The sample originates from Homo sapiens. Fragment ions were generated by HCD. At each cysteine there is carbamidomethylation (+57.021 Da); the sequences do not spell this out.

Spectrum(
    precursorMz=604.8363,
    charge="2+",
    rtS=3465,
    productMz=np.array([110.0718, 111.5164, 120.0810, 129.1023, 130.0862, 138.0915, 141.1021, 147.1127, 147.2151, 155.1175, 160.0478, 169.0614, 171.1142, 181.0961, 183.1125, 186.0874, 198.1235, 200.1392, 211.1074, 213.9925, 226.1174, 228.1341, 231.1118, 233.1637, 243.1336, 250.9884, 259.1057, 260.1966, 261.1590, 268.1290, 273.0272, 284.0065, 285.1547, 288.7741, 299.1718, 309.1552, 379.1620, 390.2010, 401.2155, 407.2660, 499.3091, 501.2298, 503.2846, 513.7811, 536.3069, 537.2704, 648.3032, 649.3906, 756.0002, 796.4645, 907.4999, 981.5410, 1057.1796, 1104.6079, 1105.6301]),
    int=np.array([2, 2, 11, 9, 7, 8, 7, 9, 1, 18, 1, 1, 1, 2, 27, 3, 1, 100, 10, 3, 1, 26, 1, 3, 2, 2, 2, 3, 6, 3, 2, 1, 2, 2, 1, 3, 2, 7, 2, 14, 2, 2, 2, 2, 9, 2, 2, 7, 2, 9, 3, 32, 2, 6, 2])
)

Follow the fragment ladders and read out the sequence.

The precursor is at m/z 604.8363, its charge is 2+, and its neutral mass is 1207.658 Da.

y ladder from the C-terminus, baseline water + proton = 19.018:
y1 147.1127: +128.0949 = K
y2 260.1966: +113.0839 = L/I
y3 407.2660: +147.0694 = F
y4 536.3069: +129.0409 = E
y5 649.3906: +113.0837 = L/I
y6 796.4645: +147.0739 = F
y8 981.5410: +185.0765 = a gap that fits A + N, or G + Q (order open)
Last y ion to MH+: 227.12 = a gap that fits A + R, or L/I + N, or Q + V (order open)

b series, reading in from the N-terminus, initial value a proton (1.007):
b2 228.1341: +227.1268 = a gap that fits A + R, or L/I + N, or Q + V (order open)
b3 285.1547: +57.0206 = G

b 285.1547 plus y 796.4645 differs from the neutral mass plus two protons by 128.05 = Q

Partial sequence: (227.1268 Da)GQFLEFLK. Each L may be isoleucine.

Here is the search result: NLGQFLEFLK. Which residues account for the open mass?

227.1268: NL, 227.127 by calculation
Its calculated mass is 1207.660 Da, and the precursor gives 1207.658.

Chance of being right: 99%
Ions assigned:
y_1 147.1127
y_2 260.1966
y_3 407.2660
y_4 536.3069
y_5 649.3906
y_6 796.4645
y_8 981.5410
b_2 228.1341
b_3 285.1547
y_1-H2O 129.1023
y_1-NH3 130.0862
y_7-NH3 907.4999
b_2-NH3 211.1074
b_3-NH3 268.1290
a_2 200.1392
int. LG 171.1142
int. GQ 186.0874
int. FL-CO 233.1637
int. LE 243.1336
int. FL 261.1590
int. LGQ 299.1718
int. FLE 390.2010
int. LEFL 503.2846
int. FLEF 537.2704
Imm-F 120.0810